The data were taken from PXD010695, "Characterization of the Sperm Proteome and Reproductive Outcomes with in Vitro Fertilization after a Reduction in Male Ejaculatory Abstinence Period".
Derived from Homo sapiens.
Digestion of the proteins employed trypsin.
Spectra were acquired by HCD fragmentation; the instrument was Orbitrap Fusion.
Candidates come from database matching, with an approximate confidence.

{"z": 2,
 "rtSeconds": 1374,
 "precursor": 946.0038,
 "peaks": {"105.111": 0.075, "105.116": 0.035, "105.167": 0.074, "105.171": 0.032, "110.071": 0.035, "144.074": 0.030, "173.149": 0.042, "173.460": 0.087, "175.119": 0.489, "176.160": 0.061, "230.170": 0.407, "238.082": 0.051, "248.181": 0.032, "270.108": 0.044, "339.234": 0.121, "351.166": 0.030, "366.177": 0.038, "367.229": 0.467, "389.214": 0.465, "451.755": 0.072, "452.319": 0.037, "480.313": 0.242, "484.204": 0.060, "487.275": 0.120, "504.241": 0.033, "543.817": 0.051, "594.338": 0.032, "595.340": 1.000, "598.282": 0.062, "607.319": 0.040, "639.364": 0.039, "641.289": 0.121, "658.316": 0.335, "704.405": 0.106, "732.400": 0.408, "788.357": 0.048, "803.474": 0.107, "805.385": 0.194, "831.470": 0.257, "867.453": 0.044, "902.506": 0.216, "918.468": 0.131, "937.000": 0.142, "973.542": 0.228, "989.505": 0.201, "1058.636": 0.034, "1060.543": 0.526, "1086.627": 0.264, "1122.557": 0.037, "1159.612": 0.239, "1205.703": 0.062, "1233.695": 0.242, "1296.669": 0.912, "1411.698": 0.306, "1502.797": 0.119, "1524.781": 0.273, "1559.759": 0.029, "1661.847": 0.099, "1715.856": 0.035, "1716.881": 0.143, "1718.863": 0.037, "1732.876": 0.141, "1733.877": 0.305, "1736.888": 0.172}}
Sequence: (+229.16)-HLDHVAALFPGDVDR (99%)
Mods: a TMT 6/10/11-plex tag on the N-terminus
Chemical formula: C82[13C]4H132N23[15N]O24
Monoisotopic mass: 1889.9951 Da
Precursor mass error: -1.1 ppm
Backbone bonds with an ion: 12 of 14
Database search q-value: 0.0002
From protein: Glycogen phosphorylase, brain form (PYGB, P11216)
Residues: 411-425
Protein's organism: Homo sapiens
Precursor neutral mass: 1889.993 Da
Labelled peaks: 110.07: H immonium; 175.12: y1; 230.17: cleaved tag; 270.11: int PGD; 339.23: a1; 366.18: int LDH; 367.23: b1; 389.21: y3; 452.32: a2; 480.31: b2; 484.20: int PGDVD; 487.28: b7²⁺; 504.24: y4; 543.82: b8²⁺; 595.34: b3; 641.29: y6-NH3; 658.32: y6; 704.41: a4; 732.40: b4; 788.36: y7-NH3; 803.47: a5; 805.39: y7; 831.47: b5; 902.51: b6; 918.47: y8; 937.00: p-H2O²⁺; 973.54: b7; 989.51: y9; 1058.64: a8; 1060.54: y10; 1086.63: b8; 1159.61: y11; 1205.70: a9; 1233.70: b9; 1296.67: y12; 1411.70: y13; 1502.80: b12; 1524.78: y14; 1716.88: b14